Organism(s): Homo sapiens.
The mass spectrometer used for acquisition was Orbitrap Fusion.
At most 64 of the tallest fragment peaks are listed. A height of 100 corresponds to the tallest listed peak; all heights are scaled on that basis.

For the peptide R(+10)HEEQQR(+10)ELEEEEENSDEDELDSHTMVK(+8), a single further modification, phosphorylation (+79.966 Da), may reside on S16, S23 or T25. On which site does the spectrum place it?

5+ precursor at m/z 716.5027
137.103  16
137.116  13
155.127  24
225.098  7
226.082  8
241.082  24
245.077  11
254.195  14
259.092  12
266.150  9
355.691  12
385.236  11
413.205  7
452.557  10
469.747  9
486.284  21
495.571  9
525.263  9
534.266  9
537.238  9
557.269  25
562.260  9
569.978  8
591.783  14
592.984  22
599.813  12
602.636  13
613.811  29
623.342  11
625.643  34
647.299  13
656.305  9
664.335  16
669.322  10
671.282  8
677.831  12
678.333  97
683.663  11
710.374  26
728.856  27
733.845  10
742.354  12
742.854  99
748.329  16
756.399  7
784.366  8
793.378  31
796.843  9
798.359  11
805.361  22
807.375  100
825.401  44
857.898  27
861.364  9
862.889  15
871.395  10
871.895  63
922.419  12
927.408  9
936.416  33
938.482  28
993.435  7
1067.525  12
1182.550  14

Site: S16. Peptide: R(+10)HEEQQR(+10)ELEEEEENS(ph)DEDELDSHTMVK(+8). y_6 at 710.374, y_7 at 825.401 and y_8 at 938.482 can be matched with the modification on S16, but not with it on S23. The fragment evidence, y_6 at 710.374, y_7 at 825.401 and y_8 at 938.482, agrees with S16 but not with T25.

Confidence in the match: 0.99
Peaks accounted for: 807.375 is b_12++, 742.854 is b_11++, 678.333 is b_10++, 871.895 is b_13++, 825.401 is y_7, 936.416 is b_14++, 613.811 is b_9++, 938.482 is y_8, 710.374 is y_6, 557.269 is b_8++, 241.082 is internal-EE-H2O, 155.127 is y_1, 486.284 is y_4, 748.329 is y_13-H3PO4++, 862.889 is b_13-H2O++, 254.195 is y_2, 1182.550 is y_10, 591.783 is y_10++, 137.116 is y_1-H2O, 647.299 is y_11-H2O++, 1067.525 is y_9, 259.092 is internal-EE, 355.691 is y_6++, 623.342 is y_5, 245.077 is internal-DE, 385.236 is y_3, 733.845 is b_11-H2O++, 452.557 is b_10+++, 669.322 is b_10-H2O++, 562.260 is b_4, 469.747 is y_8++, 656.305 is y_11++, 495.571 is b_11+++, 534.266 is y_9++, 525.263 is y_9-H2O++, 927.408 is b_14-H2O++, 993.435 is b_15++, 413.205 is y_7++, 225.098 is internal-SH